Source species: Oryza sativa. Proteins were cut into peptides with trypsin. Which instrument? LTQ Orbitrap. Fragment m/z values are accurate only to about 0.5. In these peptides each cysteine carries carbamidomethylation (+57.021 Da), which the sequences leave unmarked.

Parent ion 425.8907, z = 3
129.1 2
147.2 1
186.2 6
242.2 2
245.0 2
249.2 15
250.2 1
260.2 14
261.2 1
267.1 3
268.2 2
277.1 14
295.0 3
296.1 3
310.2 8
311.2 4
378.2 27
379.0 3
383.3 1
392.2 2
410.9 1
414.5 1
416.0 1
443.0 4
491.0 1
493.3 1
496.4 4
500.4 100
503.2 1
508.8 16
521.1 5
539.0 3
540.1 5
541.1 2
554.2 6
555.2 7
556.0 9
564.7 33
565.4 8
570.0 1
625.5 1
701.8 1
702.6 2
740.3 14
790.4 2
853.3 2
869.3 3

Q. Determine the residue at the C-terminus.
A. The residue is lysine (K).

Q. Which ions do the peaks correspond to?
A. y2 +LK = 260.2 | y6^2 = 378.2 | y7^2 +E = 443.0 | y8^2 +D = 500.4 | y9^2 +E = 564.7 | b2 +FE = 277.1 | b4 +DE = 521.1 | b6 +IR = 790.4 | b8^2 +PE = 508.8 | b9^2 +L = 565.4 | y1-H2O = 129.1 | y2-H2O = 242.2 | b7-H2O = 869.3 | a2 = 249.2 | y9-H2O^2 or b9-H2O^2 = 556.0

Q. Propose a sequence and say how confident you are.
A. FEDEIRPELK
Est. probability: 99%
Other contenders: nothing close

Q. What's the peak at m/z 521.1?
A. That's b4 at m/z 521.1, in other words the first 4 residues (FEDE), charge 1+.

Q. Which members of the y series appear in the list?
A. y2, y6, y7, y8 and y9.